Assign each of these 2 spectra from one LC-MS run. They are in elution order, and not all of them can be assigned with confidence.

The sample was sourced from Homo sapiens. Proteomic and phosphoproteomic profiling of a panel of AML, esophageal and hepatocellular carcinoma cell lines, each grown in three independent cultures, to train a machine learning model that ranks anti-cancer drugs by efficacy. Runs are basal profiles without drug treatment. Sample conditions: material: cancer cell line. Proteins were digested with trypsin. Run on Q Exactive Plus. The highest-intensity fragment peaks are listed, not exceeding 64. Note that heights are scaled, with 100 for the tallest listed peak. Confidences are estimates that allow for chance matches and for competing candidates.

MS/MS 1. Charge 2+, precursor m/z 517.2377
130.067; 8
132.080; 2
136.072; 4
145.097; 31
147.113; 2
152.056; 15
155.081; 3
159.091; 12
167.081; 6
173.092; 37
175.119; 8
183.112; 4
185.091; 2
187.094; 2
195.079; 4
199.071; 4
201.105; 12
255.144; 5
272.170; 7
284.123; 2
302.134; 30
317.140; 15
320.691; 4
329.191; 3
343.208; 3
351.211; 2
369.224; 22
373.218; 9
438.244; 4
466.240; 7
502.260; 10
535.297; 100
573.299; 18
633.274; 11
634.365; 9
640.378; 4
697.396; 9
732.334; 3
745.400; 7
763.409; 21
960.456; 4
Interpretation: no peptide assigned
Measured neutral mass: 1032.461 Da

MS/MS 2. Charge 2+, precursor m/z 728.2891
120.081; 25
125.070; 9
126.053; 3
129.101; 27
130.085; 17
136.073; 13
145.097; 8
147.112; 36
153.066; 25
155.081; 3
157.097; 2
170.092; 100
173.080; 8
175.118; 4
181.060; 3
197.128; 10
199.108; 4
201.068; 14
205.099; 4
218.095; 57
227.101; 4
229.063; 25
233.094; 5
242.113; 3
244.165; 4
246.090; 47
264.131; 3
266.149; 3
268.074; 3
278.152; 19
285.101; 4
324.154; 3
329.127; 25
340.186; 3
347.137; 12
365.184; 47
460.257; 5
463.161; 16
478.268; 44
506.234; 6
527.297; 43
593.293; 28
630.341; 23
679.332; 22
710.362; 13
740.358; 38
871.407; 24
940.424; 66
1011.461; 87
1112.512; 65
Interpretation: unassigned
Measured neutral mass: 1454.564 Da